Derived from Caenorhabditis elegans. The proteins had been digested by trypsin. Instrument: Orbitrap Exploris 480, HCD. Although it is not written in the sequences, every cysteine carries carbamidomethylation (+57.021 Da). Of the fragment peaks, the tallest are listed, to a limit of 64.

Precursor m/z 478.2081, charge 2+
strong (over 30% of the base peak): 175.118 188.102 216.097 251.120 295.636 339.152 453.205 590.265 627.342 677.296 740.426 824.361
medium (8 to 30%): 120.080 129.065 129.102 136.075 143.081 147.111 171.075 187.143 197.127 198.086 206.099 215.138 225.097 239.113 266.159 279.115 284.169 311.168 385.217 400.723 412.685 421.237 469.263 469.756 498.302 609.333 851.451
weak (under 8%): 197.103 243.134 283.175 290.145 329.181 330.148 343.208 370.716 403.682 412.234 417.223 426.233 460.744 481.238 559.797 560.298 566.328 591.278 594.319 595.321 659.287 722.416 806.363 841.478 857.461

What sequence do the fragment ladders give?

The precursor sits at m/z 478.2081 with charge 2+, so the neutral mass is 954.402 Da.

y series read C-terminus first; origin at water plus a proton (19.018):
y1 175.118: +156.100 = R
y2 290.145: +115.027 = D
y3 453.205: +163.060 = Y
y4 590.265: +137.060 = H
y5 677.296: +87.031 = S
y6 824.361: +147.065 = F
From the last y ion up to MH+: 131.05 = M

The spectrum is assigned to MFSHYDR, calculated mass 954.402 Da.

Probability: 99%
Identified fragments: 120.080 is F immonium, 136.075 is Y immonium, 175.118 is y1, 197.103 is internal SH-28, 225.097 is internal SH, 251.120 is a2, 279.115 is b2, 290.145 is y2, 295.636 is y4^2, 330.148 is y5-18^2, 339.152 is y5^2, 403.682 is y6-18^2, 412.685 is y6^2, 453.205 is y3, 590.265 is y4, 659.287 is y5-18, 677.296 is y5, 824.361 is y6